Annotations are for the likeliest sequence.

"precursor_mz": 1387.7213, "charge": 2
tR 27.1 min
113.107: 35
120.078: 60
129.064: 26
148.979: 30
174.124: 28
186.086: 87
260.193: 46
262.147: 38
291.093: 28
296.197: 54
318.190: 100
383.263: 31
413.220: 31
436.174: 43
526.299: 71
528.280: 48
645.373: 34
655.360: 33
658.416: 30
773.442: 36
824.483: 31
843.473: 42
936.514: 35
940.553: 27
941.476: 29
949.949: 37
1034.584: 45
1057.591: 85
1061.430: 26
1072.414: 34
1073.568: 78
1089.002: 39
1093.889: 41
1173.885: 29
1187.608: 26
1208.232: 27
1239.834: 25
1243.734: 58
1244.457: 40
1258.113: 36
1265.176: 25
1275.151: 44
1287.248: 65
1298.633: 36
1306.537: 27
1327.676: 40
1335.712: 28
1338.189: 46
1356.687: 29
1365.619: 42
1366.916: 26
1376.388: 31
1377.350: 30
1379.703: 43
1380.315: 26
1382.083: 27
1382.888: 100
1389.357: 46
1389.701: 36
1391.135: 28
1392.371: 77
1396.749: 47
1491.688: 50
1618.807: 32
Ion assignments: y2 +IK = 260.193 | y6 = 658.416 | y7 +D = 773.442 | y8 +Y = 936.514 | y9 +H = 1073.568 | y11 +GG = 1187.608 | y25 2+ = 1338.189 | b4 = 413.220 | b5 +L = 526.299 | b8 +FGI = 843.473 | b10 +LT = 1057.591 | b24 2+ = 1258.113 | y12-H2O = 1298.633 | b6-H2O = 655.360
Interpretation: VQGQLFGILTTTAQEGGHYDGVEIIK 90%
Calculated monoisotopic mass: 2773.4287 Da
Precursor mass error: -0.2 ppm
Matched intensity: 24%
Order not fixed by the main ion series: Q2-Q4, F6-I8, L9-T10, T11-E15, G21-I24, I25-K26

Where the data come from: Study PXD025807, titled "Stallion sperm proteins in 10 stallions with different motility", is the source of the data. Sampled organism(s): Equus caballus. Conditions of this sample: material: spermatozoa; method: reversed-phase UHPLC, positive ESI, Q-TOF, auto MS/MS, label-free. The proteins had been digested by trypsin. Ions fragmented via CID.